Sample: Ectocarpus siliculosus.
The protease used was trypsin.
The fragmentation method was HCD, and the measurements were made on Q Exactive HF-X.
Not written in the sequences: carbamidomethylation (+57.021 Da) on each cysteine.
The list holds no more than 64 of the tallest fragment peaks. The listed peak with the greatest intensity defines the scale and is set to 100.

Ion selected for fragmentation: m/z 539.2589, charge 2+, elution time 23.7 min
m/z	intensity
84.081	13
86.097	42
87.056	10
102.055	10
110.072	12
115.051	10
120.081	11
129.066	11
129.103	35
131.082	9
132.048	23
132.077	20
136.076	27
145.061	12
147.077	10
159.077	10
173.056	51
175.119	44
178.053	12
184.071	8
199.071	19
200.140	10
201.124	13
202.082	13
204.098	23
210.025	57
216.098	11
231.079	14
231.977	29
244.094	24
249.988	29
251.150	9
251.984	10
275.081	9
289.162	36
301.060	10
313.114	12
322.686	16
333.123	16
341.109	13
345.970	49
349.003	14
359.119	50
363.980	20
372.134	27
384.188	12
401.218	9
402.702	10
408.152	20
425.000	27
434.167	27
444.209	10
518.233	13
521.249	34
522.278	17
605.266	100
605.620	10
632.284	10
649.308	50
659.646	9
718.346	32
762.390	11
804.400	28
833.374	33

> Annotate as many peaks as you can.
175.119 is y1; 521.249 is y4; 649.308 is y5; 762.390 is y6; 115.051 is b2; 202.082 is b3; 632.284 is y5-NH3; 184.071 is b3-H2O; 87.056 is a2; 86.097 is imm L/I

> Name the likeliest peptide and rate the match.
#1 GGSNIQSMQR [0.99]

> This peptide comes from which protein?
K Homology domain-containing protein (Esi_0159_0027, D7FLD4), residues 237 to 246.

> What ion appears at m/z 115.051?
What appears at m/z 115.051 is b2, namely the first 2 residues (GG), charge 1+.

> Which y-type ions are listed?
y1, y4, y5 and y6.

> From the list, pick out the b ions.
b2 and b3.